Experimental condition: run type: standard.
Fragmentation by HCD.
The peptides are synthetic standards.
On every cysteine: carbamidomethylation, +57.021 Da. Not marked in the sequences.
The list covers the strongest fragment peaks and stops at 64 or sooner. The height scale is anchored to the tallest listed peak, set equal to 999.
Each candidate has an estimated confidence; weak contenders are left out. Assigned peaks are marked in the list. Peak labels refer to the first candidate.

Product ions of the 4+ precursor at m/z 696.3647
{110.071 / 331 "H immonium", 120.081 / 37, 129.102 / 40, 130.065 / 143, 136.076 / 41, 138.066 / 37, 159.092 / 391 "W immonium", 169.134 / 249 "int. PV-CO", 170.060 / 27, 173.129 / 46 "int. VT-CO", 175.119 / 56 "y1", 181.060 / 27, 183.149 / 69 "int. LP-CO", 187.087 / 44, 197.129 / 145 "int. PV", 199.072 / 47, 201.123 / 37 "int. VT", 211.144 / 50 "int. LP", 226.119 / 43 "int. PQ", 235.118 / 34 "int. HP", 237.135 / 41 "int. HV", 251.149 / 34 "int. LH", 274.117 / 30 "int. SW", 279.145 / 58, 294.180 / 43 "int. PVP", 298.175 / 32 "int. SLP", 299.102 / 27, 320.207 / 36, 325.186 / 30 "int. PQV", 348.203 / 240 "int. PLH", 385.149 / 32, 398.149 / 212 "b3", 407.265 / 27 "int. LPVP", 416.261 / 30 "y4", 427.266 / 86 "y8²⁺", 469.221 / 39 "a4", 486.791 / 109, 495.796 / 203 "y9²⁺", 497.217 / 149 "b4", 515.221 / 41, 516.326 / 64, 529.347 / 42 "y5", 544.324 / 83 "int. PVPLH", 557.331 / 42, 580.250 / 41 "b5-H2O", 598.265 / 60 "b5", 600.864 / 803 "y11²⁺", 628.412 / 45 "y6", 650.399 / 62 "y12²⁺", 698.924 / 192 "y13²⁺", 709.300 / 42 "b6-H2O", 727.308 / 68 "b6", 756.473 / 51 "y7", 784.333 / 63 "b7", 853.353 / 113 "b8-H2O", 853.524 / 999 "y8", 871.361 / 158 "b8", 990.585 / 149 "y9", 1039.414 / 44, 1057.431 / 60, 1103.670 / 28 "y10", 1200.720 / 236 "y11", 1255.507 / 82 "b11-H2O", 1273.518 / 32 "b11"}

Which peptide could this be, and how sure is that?
1) MEHVTEGSWESLPVPLHPQVLGALR, very strong, 99%

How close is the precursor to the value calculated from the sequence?
Expected m/z 696.3641; deviation +0.9 ppm.

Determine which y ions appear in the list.
y1, y4, y5, y6, y7, y8, y9, y10, y11, y12 and y13.